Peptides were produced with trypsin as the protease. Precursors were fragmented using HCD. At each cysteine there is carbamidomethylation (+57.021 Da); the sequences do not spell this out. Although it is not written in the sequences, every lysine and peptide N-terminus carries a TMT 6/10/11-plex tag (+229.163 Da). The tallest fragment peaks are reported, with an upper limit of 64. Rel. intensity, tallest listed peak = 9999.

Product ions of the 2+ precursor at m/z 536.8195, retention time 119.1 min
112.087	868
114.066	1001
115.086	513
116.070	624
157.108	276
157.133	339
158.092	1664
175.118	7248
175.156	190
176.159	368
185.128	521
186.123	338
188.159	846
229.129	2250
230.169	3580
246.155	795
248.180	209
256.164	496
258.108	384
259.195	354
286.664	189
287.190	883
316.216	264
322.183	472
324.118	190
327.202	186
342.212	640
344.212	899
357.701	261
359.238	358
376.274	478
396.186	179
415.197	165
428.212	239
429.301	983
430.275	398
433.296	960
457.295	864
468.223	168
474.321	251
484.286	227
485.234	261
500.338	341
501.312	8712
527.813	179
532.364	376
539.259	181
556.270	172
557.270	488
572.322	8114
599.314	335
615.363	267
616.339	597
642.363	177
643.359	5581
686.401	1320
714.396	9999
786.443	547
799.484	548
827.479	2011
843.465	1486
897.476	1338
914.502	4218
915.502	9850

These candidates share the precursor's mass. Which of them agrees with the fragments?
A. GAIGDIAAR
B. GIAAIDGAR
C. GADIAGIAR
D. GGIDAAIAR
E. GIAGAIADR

D, namely GGIDAAIAR. Matches (b and y ions) = 7 for A, 5 for B, 7 for C, 14 for D and 3 for E.

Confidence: 99%
Annotation: 175.12: y1, 246.16: y2, 359.24: y3, 430.28: y4, 501.31: y5, 616.34: y6, 786.44: y8, 287.19: b1, 344.21: b2, 457.30: b3, 572.32: b4, 643.36: b5, 714.40: b6, 827.48: b7, 157.11: y1-H2O, 158.09: y1-NH3, 229.13: y2-NH3, 342.21: y3-NH3, 484.29: y5-NH3, 599.31: y6-NH3, 259.20: a1, 316.22: a2, 429.30: a3, 615.36: a5, 686.40: a6, 799.48: a7, 527.81: prec-H2O++, 157.13: internal AI-CO, 185.13: internal AI, 256.16: internal AAI, 258.11: internal DAA, 327.20: internal AAIA, 112.09: immonium R-NH3, 230.17: cleaved tag